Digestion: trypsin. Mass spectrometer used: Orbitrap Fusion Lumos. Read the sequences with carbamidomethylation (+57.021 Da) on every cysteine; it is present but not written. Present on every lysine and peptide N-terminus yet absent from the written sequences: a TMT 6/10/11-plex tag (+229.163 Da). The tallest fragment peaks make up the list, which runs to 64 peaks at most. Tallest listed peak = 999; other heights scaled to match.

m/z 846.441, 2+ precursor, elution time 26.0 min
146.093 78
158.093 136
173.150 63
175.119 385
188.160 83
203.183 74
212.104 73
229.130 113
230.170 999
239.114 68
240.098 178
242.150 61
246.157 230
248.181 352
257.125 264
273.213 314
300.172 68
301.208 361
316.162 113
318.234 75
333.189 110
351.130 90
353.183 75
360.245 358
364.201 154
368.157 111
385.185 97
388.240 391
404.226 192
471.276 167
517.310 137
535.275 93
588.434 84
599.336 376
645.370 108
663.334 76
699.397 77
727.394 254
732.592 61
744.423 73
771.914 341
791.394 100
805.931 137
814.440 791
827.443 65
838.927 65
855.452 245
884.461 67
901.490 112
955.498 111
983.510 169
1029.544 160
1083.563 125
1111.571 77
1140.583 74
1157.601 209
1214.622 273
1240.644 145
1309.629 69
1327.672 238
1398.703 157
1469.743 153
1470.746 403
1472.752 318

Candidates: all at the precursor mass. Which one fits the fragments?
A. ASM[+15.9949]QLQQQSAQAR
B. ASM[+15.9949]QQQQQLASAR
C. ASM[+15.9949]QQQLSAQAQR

The answer is ASM[+15.9949]QQQQQLASAR, option B. b and y ions matched in the spectrum: 8 for A, 14 for B and 9 for C.

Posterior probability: 99%
Peak identities: 175.119 y1; 246.157 y2; 333.189 y3; 404.226 y4; 517.310 y5; 645.370 y6; 901.490 y8; 1029.544 y9; 1157.601 y10; 301.208 b1; 388.240 b2; 535.275 b3; 663.334 b4; 791.394 b5; 158.093 y1-NH3; 229.130 y2-NH3; 316.162 y3-NH3; 884.461 y8-NH3; 1140.583 y10-NH3; 1240.644 y11-CH4SO; 1327.672 y12-CH4SO; 471.276 b3-CH4SO; 599.336 b4-CH4SO; 727.394 b5-CH4SO; 855.452 b6-CH4SO; 983.510 b7-CH4SO; 1111.571 b8-CH4SO; 273.213 a1; 360.245 a2; 814.440 parent-CH4SO++; 385.185 int(QQQ); 230.170 cleaved tag